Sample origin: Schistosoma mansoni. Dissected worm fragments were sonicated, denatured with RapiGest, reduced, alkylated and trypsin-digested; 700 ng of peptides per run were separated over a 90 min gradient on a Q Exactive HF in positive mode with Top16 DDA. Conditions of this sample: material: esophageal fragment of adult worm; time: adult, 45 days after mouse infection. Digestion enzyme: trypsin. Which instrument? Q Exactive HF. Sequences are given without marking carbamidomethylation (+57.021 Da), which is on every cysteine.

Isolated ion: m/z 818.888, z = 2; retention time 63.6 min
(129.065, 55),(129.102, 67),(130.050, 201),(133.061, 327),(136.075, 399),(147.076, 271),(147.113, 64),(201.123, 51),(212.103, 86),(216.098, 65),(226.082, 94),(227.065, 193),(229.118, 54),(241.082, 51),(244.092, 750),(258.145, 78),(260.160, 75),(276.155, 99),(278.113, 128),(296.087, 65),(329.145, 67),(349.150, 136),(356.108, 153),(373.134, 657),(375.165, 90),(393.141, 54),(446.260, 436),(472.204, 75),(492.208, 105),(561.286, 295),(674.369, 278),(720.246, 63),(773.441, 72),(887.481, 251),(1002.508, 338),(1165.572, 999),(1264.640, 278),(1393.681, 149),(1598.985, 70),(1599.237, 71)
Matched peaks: 129.102 (y1-H2O) | 136.075 (Imm-Y) | 147.113 (y1) | 201.123 (int EV-CO) | 216.098 (a2) | 226.082 (b2-H2O) | 227.065 (b2-NH3) | 229.118 (int EV) | 244.092 (b2) | 258.145 (y2-H2O) | 276.155 (y2) | 329.145 (int DNV) | 356.108 (b3-NH3) | 373.134 (b3) | 393.141 (int YDN) | 446.260 (y4) | 472.204 (b4) | 492.208 (int VYDN) | 561.286 (y5) | 674.369 (y6) | 773.441 (y7) | 887.481 (y8) | 1002.508 (y9) | 1165.572 (y10) | 1264.640 (y11) | 1393.681 (y12)
Candidate: DQEVYDNVIDGLEK
Confidence: confident, 99%
PTMs: none | Molecular formula: C70H109N17O28 | Backbone bonds with an ion: 11 of 13 | From protein: Eh domain containing/past-1-related (A0A3Q0KGY0) | Residues: 12-25 | Species: Schistosoma mansoni